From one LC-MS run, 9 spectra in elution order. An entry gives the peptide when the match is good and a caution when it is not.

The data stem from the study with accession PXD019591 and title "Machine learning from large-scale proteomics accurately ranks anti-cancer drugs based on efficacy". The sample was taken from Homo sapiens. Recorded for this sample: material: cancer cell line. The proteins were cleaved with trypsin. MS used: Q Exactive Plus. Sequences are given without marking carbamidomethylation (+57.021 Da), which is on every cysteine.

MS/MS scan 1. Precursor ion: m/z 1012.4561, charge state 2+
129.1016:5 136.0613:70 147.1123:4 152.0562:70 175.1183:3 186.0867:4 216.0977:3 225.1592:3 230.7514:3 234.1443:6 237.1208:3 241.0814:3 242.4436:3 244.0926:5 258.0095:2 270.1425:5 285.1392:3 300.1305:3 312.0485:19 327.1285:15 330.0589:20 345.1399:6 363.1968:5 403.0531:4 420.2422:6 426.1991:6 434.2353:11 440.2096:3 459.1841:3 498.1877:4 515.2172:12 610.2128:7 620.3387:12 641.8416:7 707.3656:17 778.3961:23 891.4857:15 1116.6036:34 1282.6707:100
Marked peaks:
175.1183 y1 +R
363.1968 y3 +ST
434.2353 y4 +A
620.3387 y6 +SV
707.3656 y7 +S
778.3961 y8 +A
891.4857 y9 +L
1116.6036 y11 +PQ
186.0867 b2 +AN
300.1305 b3 +N
515.2172 b5 +SQ
1282.6707 y13-H3PO4
641.8416 y13-H3PO4++
498.1877 b5-NH3
216.0977 int. SQ
327.1285 int. SQE-H2O
345.1399 int. SQE
459.1841 int. NSQE
Best candidate: ANNSQEPS(ph)PQLASSVASTR, probability 0.99
Modifications: phosphorylation on S8; Calculated mass: 2022.9008 Da; Bonds covered: 11 of 18; Observed mass: 2022.898 Da

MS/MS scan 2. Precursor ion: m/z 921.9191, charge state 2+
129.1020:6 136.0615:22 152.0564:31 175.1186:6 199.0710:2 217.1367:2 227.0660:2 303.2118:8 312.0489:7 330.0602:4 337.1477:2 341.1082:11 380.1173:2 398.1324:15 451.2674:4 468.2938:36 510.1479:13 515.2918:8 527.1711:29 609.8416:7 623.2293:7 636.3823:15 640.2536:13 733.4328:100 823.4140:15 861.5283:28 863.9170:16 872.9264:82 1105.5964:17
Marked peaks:
175.1186 y1 +R
468.2938 y4 +PPV
636.3823 y6 +PA
733.4328 y7 +P
861.5283 y8 +K
1105.5964 y10 +ED
609.8416 y11++ +L
451.2674 y4-NH3
227.0660 b2-H3PO4
341.1082 b3-H3PO4
398.1324 b4-H3PO4
527.1711 b5-H3PO4
640.2536 b6-H3PO4
872.9264 precursor-H3PO4++
Best candidate: (ac)-S(ph)DNGELEDKPPAPPVR, probability 0.99
Modifications: acetylation on the N-terminus and phosphorylation on S1; Calculated mass: 1841.8197 Da; Bonds covered: 7 of 15; Observed mass: 1841.824 Da

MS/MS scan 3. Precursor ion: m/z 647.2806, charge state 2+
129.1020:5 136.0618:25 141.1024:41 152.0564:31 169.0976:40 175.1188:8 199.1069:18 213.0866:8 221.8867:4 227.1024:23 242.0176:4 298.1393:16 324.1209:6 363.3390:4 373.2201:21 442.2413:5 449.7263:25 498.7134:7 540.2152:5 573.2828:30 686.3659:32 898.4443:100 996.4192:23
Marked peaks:
175.1188 y1 +R
373.2201 y3 +PT
540.2152 y4 +S(ph)
996.4192 y8
498.7134 y8++
169.0976 b2 +AP
298.1393 b3 +E
442.2413 y4-H3PO4
573.2828 y5-H3PO4
686.3659 y6-H3PO4
898.4443 y8-H3PO4
449.7263 y8-H3PO4++
141.1024 a2
199.1069 int. PT
213.0866 int. PD
227.1024 int. PE
Best candidate: APEPDLMS(ph)PTR, probability 0.98
Modifications: phosphorylation on S8; Calculated mass: 1292.5472 Da; Bonds covered: 5 of 10; Observed mass: 1292.547 Da

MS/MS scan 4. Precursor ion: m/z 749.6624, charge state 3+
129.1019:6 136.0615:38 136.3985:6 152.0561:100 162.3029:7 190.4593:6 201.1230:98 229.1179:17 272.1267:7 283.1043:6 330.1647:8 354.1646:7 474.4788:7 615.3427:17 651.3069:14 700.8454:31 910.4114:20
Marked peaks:
615.3427 y5
910.4114 y8 +AGS(ph)
229.1179 b2 +DL
330.1647 b3 +T
129.1019 y1-H2O
201.1230 a2
Best candidate: DLTSLETTSEMEAGS(ph)PENKK, probability 0.50
Observed mass: 2245.965 Da

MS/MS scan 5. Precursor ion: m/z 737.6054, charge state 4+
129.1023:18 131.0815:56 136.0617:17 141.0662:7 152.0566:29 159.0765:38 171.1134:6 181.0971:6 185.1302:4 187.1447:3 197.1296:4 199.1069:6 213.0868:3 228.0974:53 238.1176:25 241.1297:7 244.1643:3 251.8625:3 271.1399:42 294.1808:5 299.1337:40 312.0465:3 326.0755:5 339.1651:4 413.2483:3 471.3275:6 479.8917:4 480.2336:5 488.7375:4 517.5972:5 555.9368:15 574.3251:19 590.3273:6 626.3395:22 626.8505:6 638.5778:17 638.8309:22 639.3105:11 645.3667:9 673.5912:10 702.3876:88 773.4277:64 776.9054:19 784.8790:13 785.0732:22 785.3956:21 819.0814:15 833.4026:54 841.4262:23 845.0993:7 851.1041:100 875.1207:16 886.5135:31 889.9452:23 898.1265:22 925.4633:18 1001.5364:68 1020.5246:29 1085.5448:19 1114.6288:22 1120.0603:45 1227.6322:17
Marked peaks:
244.1643 y2 +PK
574.3251 y5 +SSR
645.3667 y6 +A
702.3876 y7 +G
773.4277 y8 +A
886.5135 y9 +L
1001.5364 y10 +D
1114.6288 y11 +L
626.3395 y12++ +H
776.9054 y15++ +TAE
841.4262 y16++ +E
1020.5246 y19++ +TEK
785.0732 y22+++ +LAE
1227.6322 y23++ +T
851.1041 y24+++ +P
159.0765 b2 +SA
326.0755 b3 +S(ph)
129.1023 y1-H2O
141.0662 b2-H2O
228.0974 b3-H3PO4
299.1337 b4-H3PO4
131.0815 a2
171.1134 int. PT-CO
181.0971 int. PT-H2O
185.1302 int. LA
199.1069 int. PT
Best candidate: SAS(ph)APTLAETEKETAEHLDLAGASSRPK, probability 0.95
Modifications: phosphorylation on S3; Calculated mass: 2946.3972 Da; Bonds covered: 17 of 27; Observed mass: 2946.392 Da

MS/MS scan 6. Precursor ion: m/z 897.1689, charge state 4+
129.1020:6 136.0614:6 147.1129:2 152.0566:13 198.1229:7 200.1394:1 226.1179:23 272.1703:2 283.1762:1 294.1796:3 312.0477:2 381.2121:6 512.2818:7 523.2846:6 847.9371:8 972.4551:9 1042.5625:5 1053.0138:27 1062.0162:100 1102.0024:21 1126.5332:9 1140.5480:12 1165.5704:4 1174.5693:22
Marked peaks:
147.1129 y1 +K
294.1796 y2 +F
381.2121 y3 +S
523.2846 y5 +AA
1126.5332 y10
1062.0162 y19++
1174.5693 y21++ +PQ
200.1394 b2 +AK
129.1020 y1-H2O
1053.0138 y19-H2O++
1165.5704 y21-H2O++
283.1762 b3-H2O
512.2818 b5-H3PO4
972.4551 b9-H3PO4
1140.5480 b11-H3PO4
198.1229 int. PQ-CO
226.1179 int. PQ
Best candidate: AKTQT(ph)PPVS(ph)PAPQPTEERLPSSPVYEDAASFK, probability 0.60 or AKT(ph)QTPPVS(ph)PAPQPTEERLPSSPVYEDAASFK, probability 0.30
The peaks do not settle the modification site.
Observed mass: 3584.646 Da

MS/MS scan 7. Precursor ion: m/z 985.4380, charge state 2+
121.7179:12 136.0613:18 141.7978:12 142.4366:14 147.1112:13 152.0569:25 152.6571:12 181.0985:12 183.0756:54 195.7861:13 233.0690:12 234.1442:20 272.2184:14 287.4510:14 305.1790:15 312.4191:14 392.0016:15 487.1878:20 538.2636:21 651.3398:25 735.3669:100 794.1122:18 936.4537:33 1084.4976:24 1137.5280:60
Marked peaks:
147.1112 y1 +K
234.1442 y2 +S
305.1790 y3 +A
735.3669 y7
1084.4976 y10 +SFD
183.0756 b2-H3PO4
538.2636 b5-H3PO4
651.3398 b6-H3PO4
1137.5280 b10-H3PO4
936.4537 precursor-H3PO4++
Best candidate: (ac)-S(ph)AIQNLHSFDPFADASK, probability 0.99
Modifications: acetylation on the N-terminus and phosphorylation on S1; Calculated mass: 1968.8619 Da; Bonds covered: 5 of 16; Observed mass: 1968.861 Da

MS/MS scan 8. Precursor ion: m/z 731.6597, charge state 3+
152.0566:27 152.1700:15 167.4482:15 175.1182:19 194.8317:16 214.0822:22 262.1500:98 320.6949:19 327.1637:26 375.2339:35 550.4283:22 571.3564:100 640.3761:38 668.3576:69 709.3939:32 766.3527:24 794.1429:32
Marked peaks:
175.1182 y1 +R
262.1500 y2 +S
375.2339 y3 +L
571.3564 y5 +PV
640.3761 y6-H3PO4
320.6949 y6-H3PO4++
214.0822 b3-H3PO4
327.1637 b4-H3PO4
668.3576 b7-H3PO4
Best candidate: SGS(ph)IVELIAGGGSSCS(ph)PVLSR, probability 0.45 or S(ph)GSIVELIAGGGSSCS(ph)PVLSR, probability 0.30 or SGSIVELIAGGGS(ph)SCS(ph)PVLSR, probability 0.10 or SGSIVELIAGGGSS(ph)CS(ph)PVLSR, probability 0.05
The peaks do not settle the modification site.
Observed mass: 2191.957 Da

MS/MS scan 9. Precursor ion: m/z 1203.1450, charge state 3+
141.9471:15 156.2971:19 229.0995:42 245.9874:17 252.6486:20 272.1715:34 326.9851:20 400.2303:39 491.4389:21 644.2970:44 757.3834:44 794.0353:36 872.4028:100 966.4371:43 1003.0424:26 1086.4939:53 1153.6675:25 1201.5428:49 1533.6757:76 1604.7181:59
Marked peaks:
272.1715 y2 +PR
400.2303 y3 +Q
644.2970 y5 +ED
757.3834 y6 +L
872.4028 y7 +D
1086.4939 y9 +DV
1201.5428 y10 +D
1533.6757 y13 +GFQ
1604.7181 y14 +A
966.4371 y17++ +PMV
229.0995 int. PM
Best candidate: AAQQDS(ph)DS(ph)DGEALGGNPMVAGFQDDVDLEDQPR, probability 0.90
Modifications: phosphorylation on S6 and phosphorylation on S8; Calculated mass: 3606.4131 Da; Bonds covered: 10 of 32; Observed mass: 3606.413 Da